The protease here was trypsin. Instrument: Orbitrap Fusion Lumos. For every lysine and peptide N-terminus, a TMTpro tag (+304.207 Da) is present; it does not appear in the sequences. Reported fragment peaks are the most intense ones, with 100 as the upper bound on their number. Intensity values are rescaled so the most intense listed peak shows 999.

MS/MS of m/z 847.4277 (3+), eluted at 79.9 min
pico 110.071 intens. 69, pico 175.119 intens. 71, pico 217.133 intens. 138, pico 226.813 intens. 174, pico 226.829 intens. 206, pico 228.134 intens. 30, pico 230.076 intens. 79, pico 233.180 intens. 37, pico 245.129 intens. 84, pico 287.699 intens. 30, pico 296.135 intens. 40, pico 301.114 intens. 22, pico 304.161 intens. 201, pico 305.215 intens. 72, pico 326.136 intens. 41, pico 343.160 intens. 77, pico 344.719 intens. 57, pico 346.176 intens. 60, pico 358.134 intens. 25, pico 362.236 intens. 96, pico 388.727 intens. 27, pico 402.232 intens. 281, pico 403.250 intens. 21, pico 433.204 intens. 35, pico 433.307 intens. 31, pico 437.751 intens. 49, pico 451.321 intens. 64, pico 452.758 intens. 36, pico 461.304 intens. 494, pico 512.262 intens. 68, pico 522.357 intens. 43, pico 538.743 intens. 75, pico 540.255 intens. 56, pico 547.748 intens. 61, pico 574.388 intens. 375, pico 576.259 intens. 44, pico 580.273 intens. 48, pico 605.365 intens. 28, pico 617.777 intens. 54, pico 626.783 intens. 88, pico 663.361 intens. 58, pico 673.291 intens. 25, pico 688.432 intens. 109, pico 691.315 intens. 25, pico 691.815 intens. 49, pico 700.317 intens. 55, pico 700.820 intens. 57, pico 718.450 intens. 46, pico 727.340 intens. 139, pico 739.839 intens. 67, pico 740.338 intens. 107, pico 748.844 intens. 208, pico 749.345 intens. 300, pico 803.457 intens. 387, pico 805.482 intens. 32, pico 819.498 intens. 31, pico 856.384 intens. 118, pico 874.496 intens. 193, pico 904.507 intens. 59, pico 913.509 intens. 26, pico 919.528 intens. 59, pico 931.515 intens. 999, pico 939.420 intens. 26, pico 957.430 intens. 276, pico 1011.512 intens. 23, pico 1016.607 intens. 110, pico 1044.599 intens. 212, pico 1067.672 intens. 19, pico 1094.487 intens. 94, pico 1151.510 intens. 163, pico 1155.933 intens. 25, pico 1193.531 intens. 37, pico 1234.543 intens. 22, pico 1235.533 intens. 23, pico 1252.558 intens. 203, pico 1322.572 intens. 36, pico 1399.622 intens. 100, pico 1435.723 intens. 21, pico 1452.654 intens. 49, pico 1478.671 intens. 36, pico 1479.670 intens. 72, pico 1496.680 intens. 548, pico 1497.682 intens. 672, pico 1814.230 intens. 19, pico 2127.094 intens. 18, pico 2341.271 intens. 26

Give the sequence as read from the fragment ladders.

For the precursor at m/z 847.4277 in charge state 3+, the neutral mass is 2539.261 Da.

y ions: C-terminus first, starting mass water plus a proton (19.018):
y1 175.119: +156.101 = R
y2 304.161: +129.042 = E
y3 433.204: +129.043 = E
y4 580.273: +147.069 = F
y5 727.340: +147.067 = F
y6 856.384: +129.044 = E
y7 957.430: +101.046 = T
y8 1094.487: +137.057 = H
y9 1151.510: +57.023 = G
y10 1252.558: +101.048 = T
y11 1399.622: +147.064 = F
y12 1496.680: +97.058 = P
Interval from the last y ion to the full peptide (MH+): 1043.59 = a gap that this step does not resolve

b ions: N-terminus first, starting mass one proton (1.007):
b1 362.236: +361.229 = G with the terminal +304.21
b2 461.304: +99.068 = V
b3 574.388: +113.084 = L/I
b4 688.432: +114.044 = N
b5 803.457: +115.025 = D
b6 874.496: +71.039 = A
b7 931.515: +57.019 = G
b8 1044.599: +113.084 = L/I

Matched peptide: GVINDAGIPFTGHTEFFEER. Calculated mass: 2539.267 Da. Telling L from I takes more than these masses.

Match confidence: 99%
What each peak is: 931.515 is b7, 1497.682 is y12 M+1, 1496.680 is y12, 461.304 is b2, 803.457 is b5, 574.388 is b3, 749.345 is y12^2+ M+1, 957.430 is y7, 1044.599 is b8, 748.844 is y12^2+, 1252.558 is y10, 304.161 is y2, 874.496 is b6, 1151.510 is y9, 727.340 is y5, 217.133 is internal-PF-CO, 856.384 is y6, 1016.607 is a8, 688.432 is b4, 740.338 is y12-H2O^2+ M+1, 1399.622 is y11, 362.236 is b1, 1094.487 is y8, 626.783 is y10^2+, 245.129 is internal-PF, 230.076 is internal-ND, 343.160 is internal-IND, 538.743 is y8-H2O^2+, 305.215 is whole tag, 175.119 is y1, 110.071 is immonium H, 739.839 is y12-H2O^2+, 547.748 is y8^2+, 346.176 is internal-PFT, 700.820 is y11^2+ M+1, 540.255 is internal-PFTGH, 700.317 is y11^2+, 617.777 is y10-H2O^2+, 580.273 is y4, 576.259 is y9^2+, 296.135 is internal-TGH, 1478.671 is y12-H2O, 433.204 is y3, 433.307 is a2, 228.134 is internal-IN, 913.509 is b7-H2O, 939.420 is y7-H2O, 691.315 is y11-H2O^2+, 358.134 is internal-NDAG, 1235.533 is y10-NH3, 301.114 is internal-NDA, 1234.543 is y10-H2O